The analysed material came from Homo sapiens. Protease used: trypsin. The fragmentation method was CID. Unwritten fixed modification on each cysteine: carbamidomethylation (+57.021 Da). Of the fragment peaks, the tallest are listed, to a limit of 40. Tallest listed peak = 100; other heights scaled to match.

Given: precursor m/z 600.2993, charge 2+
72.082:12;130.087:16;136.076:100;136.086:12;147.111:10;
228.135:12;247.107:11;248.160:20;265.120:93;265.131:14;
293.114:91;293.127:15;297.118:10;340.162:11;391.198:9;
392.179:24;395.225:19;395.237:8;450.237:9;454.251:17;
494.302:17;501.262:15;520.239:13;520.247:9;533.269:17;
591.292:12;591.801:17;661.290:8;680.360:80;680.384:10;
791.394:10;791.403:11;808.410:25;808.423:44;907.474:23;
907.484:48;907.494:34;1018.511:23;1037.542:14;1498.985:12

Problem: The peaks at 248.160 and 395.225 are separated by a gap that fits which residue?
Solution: The match is phenylalanine (F): gap 147.065, residue mass 147.068.

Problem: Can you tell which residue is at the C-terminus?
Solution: It is lysine (K).

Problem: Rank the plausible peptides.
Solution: YEVQGEVFTK
Estimated confidence: 99%
Lower-ranked matches: none close

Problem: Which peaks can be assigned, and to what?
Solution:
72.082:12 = immonium V;130.087:16 = y1-NH3;136.076:100 = immonium Y;136.086:12 = n/a;147.111:10 = y1;
228.135:12 = VQ internal;247.107:11 = n/a;248.160:20 = y2;265.120:93 = a2;265.131:14 = n/a;
293.114:91 = b2;293.127:15 = n/a;297.118:10 = n/a;340.162:11 = n/a;391.198:9 = n/a;
392.179:24 = b3;395.225:19 = y3;395.237:8 = n/a;450.237:9 = n/a;454.251:17 = y8^2+;
494.302:17 = y4;501.262:15 = n/a;520.239:13 = b4;520.247:9 = n/a;533.269:17 = n/a;
591.292:12 = prec-H2O^2+;591.801:17 = n/a;661.290:8 = n/a;680.360:80 = y6;680.384:10 = n/a;
791.394:10 = y7-NH3;791.403:11 = n/a;808.410:25 = n/a;808.423:44 = y7;907.474:23 = n/a;
907.484:48 = y8;907.494:34 = n/a;1018.511:23 = y9-H2O;1037.542:14 = n/a;1498.985:12 = n/a

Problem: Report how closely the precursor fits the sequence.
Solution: Compared with the calculated m/z (600.3008), the error amounts to -2.5 ppm.

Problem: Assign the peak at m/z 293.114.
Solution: The ion b2 accounts for m/z 293.114: the first 2 residues (YE), charge 1+.

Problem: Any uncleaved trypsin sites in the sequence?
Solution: None present.

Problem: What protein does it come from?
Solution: C-reactive protein (CRP, P02741), residues 210 to 219.